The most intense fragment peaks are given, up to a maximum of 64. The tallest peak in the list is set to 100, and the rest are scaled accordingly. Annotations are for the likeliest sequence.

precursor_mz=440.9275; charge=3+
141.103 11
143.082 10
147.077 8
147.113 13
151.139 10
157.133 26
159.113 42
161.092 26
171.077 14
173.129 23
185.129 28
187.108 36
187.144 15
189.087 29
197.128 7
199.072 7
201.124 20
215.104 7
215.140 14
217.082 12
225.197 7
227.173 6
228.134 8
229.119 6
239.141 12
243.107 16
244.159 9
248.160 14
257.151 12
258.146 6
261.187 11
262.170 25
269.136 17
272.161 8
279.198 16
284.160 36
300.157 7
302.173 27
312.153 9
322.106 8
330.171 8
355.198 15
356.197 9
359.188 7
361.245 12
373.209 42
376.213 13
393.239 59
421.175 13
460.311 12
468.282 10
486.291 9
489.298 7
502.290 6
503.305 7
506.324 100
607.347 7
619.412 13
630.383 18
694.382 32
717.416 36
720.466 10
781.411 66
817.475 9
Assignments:
151.139  y1
279.198  y2
393.239  y3
506.324  y4
619.412  y5
720.466  y6
189.087  b2
302.173  b3
373.209  b4
486.291  b5
261.187  y2-H2O
262.170  y2-NH3
376.213  y3-NH3
489.298  y4-NH3
817.475  y7-H2O
171.077  b2-H2O
284.160  b3-H2O
355.198  b4-H2O
468.282  b5-H2O
161.092  a2
157.133  IA-CO internal
173.129  SI-CO internal
185.129  IA internal
187.144  TI-CO internal
197.128  TI-H2O internal
199.072  DT-H2O internal
201.124  SI internal
215.140  TI internal
217.082  DT internal
228.134  IN internal
229.119  ID internal
243.107  NQ internal
272.161  SIA internal
300.157  AID internal
Sequence: TSIAIDTIINQK[Label:2H(4)]
Reliability: firm, 99%
PTMs: a SILAC label on K12
Monoisotopic mass: 1319.7598 Da
Error: +0.6 ppm
Explained intensity: 60%
Bond coverage: 10 of 11
Organism: Homo sapiens
Measured neutral mass: 1319.761 Da
Order taken from the database: T1-S2

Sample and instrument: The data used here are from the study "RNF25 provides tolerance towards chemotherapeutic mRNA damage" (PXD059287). Species: Homo sapiens. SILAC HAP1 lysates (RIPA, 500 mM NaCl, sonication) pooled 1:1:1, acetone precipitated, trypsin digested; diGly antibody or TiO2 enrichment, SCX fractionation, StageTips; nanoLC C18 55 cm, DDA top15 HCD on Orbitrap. Conditions of this sample: strain: HAP1; material: cells; dose: 5 µM; time: 4 hours; extract: diGly (ubiquitin remnant) peptide enrichment. The digesting enzyme was trypsin. Mass spectrometer Q Exactive Plus, fragmentation HCD.